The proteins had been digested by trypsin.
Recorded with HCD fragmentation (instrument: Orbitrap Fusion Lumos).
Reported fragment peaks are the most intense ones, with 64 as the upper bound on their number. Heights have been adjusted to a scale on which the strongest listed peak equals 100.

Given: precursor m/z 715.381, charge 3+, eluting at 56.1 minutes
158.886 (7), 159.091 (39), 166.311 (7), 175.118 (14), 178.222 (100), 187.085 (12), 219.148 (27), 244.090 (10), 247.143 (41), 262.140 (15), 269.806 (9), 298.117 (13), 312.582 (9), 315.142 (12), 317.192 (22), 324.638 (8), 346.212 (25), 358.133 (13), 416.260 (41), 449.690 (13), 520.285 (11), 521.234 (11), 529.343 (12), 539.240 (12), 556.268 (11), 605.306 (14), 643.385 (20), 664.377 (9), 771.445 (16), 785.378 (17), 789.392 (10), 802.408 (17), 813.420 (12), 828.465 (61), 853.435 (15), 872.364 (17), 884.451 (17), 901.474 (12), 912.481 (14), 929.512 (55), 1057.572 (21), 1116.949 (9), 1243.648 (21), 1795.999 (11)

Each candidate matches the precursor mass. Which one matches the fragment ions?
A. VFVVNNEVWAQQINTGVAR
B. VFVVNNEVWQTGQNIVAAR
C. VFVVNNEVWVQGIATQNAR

Pick B, VFVVNNEVWQTGQNIVAAR. Ion matches (b and y): 7 for A, 14 for B and 7 for C.

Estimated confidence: 99%
Annotated peaks: 175.118 -> y1, 317.192 -> y3, 416.260 -> y4, 529.343 -> y5, 643.385 -> y6, 771.445 -> y7, 828.465 -> y8, 929.512 -> y9, 1057.572 -> y10, 1243.648 -> y11, 247.143 -> b2, 346.212 -> b3, 802.408 -> b7, 901.474 -> b8, 912.481 -> y9-17, 520.285 -> y10-18(2+), 785.378 -> b7-17, 884.451 -> b8-17, 219.148 -> a2, 244.090 -> NE internal, 315.142 -> WQ internal, 358.133 -> NNE internal, 159.091 -> Imm-W